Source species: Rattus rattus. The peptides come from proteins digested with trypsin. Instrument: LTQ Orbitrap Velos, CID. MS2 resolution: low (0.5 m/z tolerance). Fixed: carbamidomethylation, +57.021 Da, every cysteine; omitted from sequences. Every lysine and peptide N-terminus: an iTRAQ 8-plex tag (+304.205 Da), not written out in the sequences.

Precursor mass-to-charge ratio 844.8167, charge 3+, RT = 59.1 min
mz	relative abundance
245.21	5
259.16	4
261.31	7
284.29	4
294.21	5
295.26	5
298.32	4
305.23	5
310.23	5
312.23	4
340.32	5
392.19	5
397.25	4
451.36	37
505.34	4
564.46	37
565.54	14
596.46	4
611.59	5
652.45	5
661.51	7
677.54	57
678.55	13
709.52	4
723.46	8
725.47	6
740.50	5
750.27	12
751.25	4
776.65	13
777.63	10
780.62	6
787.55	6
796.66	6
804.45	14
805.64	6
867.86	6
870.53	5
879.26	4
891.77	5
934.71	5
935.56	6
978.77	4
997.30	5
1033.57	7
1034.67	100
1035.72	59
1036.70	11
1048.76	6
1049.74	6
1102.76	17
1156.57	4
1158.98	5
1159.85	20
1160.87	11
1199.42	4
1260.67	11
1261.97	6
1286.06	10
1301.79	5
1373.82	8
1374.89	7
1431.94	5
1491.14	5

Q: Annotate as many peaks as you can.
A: {"y1 +K": 451.36, "y2 +L": 564.46, "y3 +L": 677.54, "y4 +V": 776.65, "y5 +D": 891.77, "y7 +PN": 1102.76, "y8 +G": 1159.85, "y11^2+ +PEL": 750.27, "b3 +LEN": 661.51, "b6 +YPI": 1034.67, "b8 +PE": 1260.67, "b9 +L": 1373.82, "b13^2+": 879.26, "y2 isotope": 565.54, "y3 isotope": 678.55, "b6 isotope": 1035.72, "y8 isotope": 1160.87, "b9 isotope": 1374.89}

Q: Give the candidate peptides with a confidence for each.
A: LENYPIPELGPNDVLLK
Certainty: confident

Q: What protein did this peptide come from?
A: Sorbitol dehydrogenase (Sord, P27867, Rattus norvegicus), residues 22 to 38.

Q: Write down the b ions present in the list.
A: b3, b6, b8, b9 and b13.

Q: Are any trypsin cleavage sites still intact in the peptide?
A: None were missed.